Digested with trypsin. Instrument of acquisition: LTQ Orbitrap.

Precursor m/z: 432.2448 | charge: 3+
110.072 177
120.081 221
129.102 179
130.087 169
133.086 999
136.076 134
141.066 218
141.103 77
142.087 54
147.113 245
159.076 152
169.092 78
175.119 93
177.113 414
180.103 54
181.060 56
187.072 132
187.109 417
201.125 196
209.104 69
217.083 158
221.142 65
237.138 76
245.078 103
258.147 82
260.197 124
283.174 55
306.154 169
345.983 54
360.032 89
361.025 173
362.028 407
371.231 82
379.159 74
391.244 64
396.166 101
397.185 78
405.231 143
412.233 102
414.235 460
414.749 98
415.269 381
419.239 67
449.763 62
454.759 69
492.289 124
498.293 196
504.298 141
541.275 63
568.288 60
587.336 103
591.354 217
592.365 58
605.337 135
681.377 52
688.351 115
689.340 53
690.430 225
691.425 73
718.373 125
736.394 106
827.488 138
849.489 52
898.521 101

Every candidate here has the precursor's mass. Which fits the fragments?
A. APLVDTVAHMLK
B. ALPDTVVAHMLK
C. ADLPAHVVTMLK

Answer: C
Matched b and y ion counts: 3 for A, 5 for B and 11 for C.

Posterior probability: 0.99
What each peak is: Imm-H = 110.072 | y1-18 = 129.102 | y1-17 = 130.087 | y1 = 147.113 | a2 = 159.076 | b2 = 187.072 | y2 = 260.197 | y3 = 391.244 | y7-18(2+) = 405.231 | internal LPAH = 419.239 | y8(2+) = 449.763 | y4 = 492.289 | y9(2+) = 498.293 | internal PAHVV = 504.298 | y5 = 591.354 | y6 = 690.430 | y7 = 827.488 | y8 = 898.521